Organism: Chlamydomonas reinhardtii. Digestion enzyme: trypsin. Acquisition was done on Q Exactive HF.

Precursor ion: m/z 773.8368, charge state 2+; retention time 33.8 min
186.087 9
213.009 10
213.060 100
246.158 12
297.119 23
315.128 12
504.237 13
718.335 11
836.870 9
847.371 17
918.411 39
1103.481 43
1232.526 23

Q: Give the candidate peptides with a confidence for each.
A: EGQEGQAEVDEEAR
Confidence: high

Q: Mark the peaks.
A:
internal GQ 186.087
y2 246.158
b3-H2O 297.119
b3 315.128
y4 504.237
y6 718.335
y7 847.371
y8 918.411
y10 1103.481
y11 1232.526

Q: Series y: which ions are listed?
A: y2, y4, y6, y7, y8, y10 and y11.

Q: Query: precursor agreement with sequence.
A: Referenced to the computed m/z of 773.8344, the error is +3.1 ppm.

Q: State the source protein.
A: Geranylgeranyl transferase type-2 subunit alpha (CHLRE_07g339350v5, A0A2K3DKE7), residues 318 to 331.

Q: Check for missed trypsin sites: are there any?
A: It has none.